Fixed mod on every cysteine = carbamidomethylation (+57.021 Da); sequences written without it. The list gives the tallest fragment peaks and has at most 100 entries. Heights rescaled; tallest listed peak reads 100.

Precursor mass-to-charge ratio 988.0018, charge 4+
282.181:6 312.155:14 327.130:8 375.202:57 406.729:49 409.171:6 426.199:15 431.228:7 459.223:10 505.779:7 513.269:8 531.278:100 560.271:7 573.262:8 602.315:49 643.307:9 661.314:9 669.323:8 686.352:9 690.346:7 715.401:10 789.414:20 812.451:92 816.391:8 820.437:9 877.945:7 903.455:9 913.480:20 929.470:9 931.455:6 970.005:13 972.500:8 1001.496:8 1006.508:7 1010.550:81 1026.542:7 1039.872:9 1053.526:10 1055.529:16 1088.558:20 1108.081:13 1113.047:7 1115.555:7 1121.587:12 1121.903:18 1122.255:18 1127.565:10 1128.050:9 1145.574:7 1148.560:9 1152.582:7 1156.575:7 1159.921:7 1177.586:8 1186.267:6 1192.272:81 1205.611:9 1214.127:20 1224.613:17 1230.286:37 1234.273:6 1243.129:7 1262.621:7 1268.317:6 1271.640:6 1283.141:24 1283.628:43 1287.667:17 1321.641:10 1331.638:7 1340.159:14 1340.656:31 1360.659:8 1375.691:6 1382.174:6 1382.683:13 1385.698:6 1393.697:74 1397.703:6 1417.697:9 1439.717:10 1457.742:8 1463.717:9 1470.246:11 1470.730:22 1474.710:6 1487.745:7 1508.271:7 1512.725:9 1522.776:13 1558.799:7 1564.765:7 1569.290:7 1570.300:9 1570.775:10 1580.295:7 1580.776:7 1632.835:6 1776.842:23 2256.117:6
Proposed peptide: FLNPDVFTTKPDFPDYLLADRGLSTDPTPIAPGETK (confidence 99%)
Molecular formula: C181H274N42O57 | Theoretical neutral mass: 3947.9833 Da | Share of listed intensity explained: 63% | Cleavages seen: 23 of 35 | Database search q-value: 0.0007 | Order not fixed by the main ion series: F1-L2, P11-D12, P14-D15, R21-D26, P27-T28, P32-T35
Matched peaks: 531.278: y5, 812.451: y8, 1010.550: y10, 1192.272: y33+++, 1393.697: y26++, 375.202: b3, 602.315: y6, 406.729: y8++, 1230.286: y34+++, 1088.558: y30+++, 913.480: y18++, 1214.127: y23++, 1287.667: y24++, 1224.613: b21-H2O++, 426.199: int(NPDV), 312.155: int(PDV), 1108.081: y21++, 1522.776: b13, 970.005: y19++, 1121.587: y31+++, 1470.246: b26++, 459.223: int(PDVF), 1053.526: b18-H2O++, 715.401: y7, 686.352: b6, 929.470: y26+++, 1205.611: y23-NH3++, 820.437: y16++, 669.323: b6-NH3, 1457.742: y27++, 513.269: y5-H2O, 327.130: int(NPD), 816.391: b7-NH3, 560.271: int(PDVFT), 1508.271: y28++, 1159.921: y32+++, 877.945: y17++, 1558.799: y29++, 505.779: y10++, 1569.290: b28++, 1026.542: y20++, 282.181: int(PIA), 1375.691: b12, 1268.317: b35+++

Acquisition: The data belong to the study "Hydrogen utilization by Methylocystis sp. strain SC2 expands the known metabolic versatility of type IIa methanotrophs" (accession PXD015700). This sample is of Methylocystis hydrogenophila origin. Experimental condition: strain: SC2; material: cells. The proteins were cleaved with trypsin. Instrument: Q Exactive.